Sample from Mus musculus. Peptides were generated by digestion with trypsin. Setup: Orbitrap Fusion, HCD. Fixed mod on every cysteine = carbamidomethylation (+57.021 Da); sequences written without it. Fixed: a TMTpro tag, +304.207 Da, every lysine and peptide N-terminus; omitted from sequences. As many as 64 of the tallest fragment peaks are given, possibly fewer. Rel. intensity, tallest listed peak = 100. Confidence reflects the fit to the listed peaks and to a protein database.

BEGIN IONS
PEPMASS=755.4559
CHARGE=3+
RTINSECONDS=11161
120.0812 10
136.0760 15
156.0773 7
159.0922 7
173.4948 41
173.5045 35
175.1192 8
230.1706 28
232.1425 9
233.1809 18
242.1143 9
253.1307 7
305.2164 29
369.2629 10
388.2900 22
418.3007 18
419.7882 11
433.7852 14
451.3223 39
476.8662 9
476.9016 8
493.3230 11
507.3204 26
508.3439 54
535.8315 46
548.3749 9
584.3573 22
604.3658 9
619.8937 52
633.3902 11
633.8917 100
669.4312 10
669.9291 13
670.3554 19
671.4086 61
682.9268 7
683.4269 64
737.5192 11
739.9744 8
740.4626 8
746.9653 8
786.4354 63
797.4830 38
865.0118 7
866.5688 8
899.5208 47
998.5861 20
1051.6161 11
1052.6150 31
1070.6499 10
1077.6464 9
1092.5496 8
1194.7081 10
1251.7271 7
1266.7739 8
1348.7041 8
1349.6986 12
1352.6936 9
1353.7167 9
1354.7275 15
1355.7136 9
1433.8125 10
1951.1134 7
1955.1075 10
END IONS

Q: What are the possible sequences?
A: KEFGPVVIDYGK
Posterior probability: 99%

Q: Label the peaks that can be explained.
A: y1 451.3223, y2 508.3439, y3 671.4086, y4 786.4354, y5 899.5208, y6 998.5861, y8 1194.7081, y9 1251.7271, b1 737.5192, b1++ 369.2629, b2 866.5688, b2++ 433.7852, b3++ 507.3204, b4 1070.6499, b4++ 535.8315, b5++ 584.3573, b6 1266.7739, b6++ 633.8917, b7++ 683.4269, b8++ 739.9744, b9++ 797.4830, immonium F 120.0812, immonium Y 136.0760, intact tag 305.2164